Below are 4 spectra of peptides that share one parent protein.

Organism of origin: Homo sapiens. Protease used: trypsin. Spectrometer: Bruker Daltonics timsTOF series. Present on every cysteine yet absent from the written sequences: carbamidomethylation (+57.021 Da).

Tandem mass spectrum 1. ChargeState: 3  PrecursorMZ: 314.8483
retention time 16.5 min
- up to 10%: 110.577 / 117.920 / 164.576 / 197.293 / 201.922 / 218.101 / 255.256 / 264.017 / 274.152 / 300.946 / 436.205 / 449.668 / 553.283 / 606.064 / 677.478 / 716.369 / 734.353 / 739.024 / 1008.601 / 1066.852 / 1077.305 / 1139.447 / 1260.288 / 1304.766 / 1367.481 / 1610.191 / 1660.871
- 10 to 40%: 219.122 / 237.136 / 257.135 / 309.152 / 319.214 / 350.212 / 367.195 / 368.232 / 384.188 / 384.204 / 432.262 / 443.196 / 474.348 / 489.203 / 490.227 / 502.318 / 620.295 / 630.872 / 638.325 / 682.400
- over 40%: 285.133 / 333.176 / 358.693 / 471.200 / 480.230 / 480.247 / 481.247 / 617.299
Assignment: IIVHFADK - 95%
What each peak is: 309.152 = y5^2; 333.176 = y3; 358.693 = y6^2; 384.204 = internal VHF; 471.200 = internal HFAD; 480.247 = y4; 617.299 = y5; 716.369 = y6

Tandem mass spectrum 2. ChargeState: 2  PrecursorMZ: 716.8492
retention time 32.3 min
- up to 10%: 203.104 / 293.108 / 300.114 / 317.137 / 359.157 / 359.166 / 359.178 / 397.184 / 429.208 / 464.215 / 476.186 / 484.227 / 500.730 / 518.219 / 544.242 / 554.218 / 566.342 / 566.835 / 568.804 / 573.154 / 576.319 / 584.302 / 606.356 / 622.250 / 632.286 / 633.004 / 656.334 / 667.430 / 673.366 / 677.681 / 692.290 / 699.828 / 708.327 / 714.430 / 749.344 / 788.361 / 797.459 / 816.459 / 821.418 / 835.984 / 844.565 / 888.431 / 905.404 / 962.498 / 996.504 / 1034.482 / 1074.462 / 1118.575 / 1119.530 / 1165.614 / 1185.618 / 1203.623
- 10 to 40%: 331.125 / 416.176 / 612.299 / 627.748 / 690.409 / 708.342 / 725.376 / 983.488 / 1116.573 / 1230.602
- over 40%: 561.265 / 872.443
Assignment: HMFPVLFPFNPS - 99%
What each peak is: 203.104 = y2; 300.114 = y3-17; 416.176 = b3; 464.215 = y4; 544.242 = y5-17; 561.265 = y5; 584.302 = a5; 612.299 = b5; 708.342 = y6; 725.376 = b6; 821.418 = y7; 872.443 = b7; 1116.573 = b9; 1230.602 = b10

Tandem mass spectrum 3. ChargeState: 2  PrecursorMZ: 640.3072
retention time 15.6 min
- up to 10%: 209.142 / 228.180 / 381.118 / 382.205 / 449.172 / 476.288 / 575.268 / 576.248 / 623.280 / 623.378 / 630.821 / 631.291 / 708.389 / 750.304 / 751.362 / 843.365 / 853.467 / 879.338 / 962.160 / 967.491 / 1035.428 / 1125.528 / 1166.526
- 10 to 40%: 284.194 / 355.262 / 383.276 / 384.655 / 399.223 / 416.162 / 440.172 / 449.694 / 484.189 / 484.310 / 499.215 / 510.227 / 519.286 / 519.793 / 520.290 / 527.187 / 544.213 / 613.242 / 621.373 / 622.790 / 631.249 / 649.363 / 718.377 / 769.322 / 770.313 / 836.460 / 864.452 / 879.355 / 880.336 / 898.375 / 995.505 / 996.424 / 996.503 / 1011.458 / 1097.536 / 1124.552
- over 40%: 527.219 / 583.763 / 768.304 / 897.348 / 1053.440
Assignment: LLGVEHSQMEH - 99%
What each peak is: 284.194 = b3; 384.655 = y6^2; 399.223 = internal LGVE; 416.162 = y3; 440.172 = y7-18^2; 449.172 = y7^2; 527.187 = y4-17; 527.219 = y9^2; 544.213 = y4; 583.763 = y10^2; 613.242 = y5-18; 621.373 = a6; 631.249 = y5; 631.291 = precursor-18^2; 649.363 = b6; 718.377 = b7-18; 750.304 = y6-18; 768.304 = y6; 836.460 = a8; 864.452 = b8; 879.338 = y7-18; 880.336 = y7-17; 897.348 = y7; 967.491 = a9; 995.505 = b9; 996.424 = y8; 996.503 = b9 isotope; 1035.428 = y9-18; 1053.440 = y9; 1124.552 = b10; 1166.526 = y10

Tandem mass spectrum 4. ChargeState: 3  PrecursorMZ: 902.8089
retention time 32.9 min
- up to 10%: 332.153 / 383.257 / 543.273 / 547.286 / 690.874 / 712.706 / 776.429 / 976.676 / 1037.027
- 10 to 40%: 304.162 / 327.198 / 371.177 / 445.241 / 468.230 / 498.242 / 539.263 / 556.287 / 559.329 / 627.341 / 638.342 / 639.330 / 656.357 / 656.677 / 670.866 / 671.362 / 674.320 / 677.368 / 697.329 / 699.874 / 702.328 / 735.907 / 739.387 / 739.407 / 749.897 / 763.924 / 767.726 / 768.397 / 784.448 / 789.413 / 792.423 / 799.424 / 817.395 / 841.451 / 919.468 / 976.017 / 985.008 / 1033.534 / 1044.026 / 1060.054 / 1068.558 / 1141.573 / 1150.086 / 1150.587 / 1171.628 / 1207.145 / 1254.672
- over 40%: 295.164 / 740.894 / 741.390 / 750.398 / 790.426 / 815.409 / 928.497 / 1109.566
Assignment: NLVTDLKPQMLSGTVPCLPAYILY - 99%
What each peak is: 295.164 = y2; 327.198 = b3; 445.241 = internal LPAY; 539.263 = internal PCLPA; 543.273 = b5; 627.341 = b11^2; 638.342 = b6-18; 639.330 = b6-17; 656.357 = b6; 670.866 = b12^2; 702.328 = internal PCLPAY; 739.407 = y6; 740.894 = b14-18^2; 741.390 = b14-17^2; 749.897 = b14^2; 750.398 = b14^2 isotope; 784.448 = b7; 790.426 = b15-18^2; 799.424 = b15^2; 919.468 = b17-17^2; 976.017 = b18-17^2; 1060.054 = b20-17^2; 1068.558 = b20^2; 1109.566 = y9; 1141.573 = b21-17^2; 1150.086 = b21^2; 1150.587 = b21^2 isotope; 1254.672 = b23-17^2

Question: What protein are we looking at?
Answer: Unconventional myosin-Vb (MYO5B, Q9ULV0).